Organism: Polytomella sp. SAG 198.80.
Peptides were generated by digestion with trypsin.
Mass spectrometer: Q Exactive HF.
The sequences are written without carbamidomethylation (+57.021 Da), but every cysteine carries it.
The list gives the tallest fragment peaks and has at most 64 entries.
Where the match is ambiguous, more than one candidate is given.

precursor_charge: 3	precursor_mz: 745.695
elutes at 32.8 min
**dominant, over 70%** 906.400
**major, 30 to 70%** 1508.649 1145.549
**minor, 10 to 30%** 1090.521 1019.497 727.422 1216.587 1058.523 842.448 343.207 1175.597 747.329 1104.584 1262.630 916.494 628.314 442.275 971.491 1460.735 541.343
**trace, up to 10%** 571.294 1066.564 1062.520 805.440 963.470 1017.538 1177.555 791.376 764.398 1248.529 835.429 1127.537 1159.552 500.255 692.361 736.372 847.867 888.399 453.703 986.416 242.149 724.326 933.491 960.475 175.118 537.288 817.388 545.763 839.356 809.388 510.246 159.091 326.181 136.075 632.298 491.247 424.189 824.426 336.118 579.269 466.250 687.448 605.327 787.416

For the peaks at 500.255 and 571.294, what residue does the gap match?
Observed difference: 71.039. Matching residue: alanine (A). Residue mass: 71.037.

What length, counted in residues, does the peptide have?
A total of 22 residues.

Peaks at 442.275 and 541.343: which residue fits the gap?
Gap 99.068: valine (V), residue mass 99.068.

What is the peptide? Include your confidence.
1. RGSAGAAGYDLASSEDWVVPAR | 99%

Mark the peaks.
y(1): 175.118
y(3): 343.207
y(4): 442.275
y(5): 541.343
y(6): 727.422
y(7): 842.448
y(8): 971.491
y(9): 1058.523
y(10): 1145.549
y(11): 1216.587
b(6): 500.255
b(7): 571.294
b(8): 628.314
b(9): 791.376
b(10): 906.400
b(10)²⁺: 453.703
b(11)²⁺: 510.246
b(12): 1090.521
b(12)²⁺: 545.763
b(13): 1177.555
b(16): 1508.649
b(17)²⁺: 847.867
y(3)-NH3: 326.181
y(10)-H2O: 1127.537
b(10)-H2O: 888.399
b(13)-H2O: 1159.552
b(17)-NH3²⁺: 839.356
int. GYD: 336.118
imm. Y: 136.075
imm. W: 159.091

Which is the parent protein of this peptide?
Deoxyuridine 5'-triphosphate nucleotidohydrolase (PPAR00522_LOCUS9159, A0A7S0V2X7, Polytomella parva), residues 86 to 107.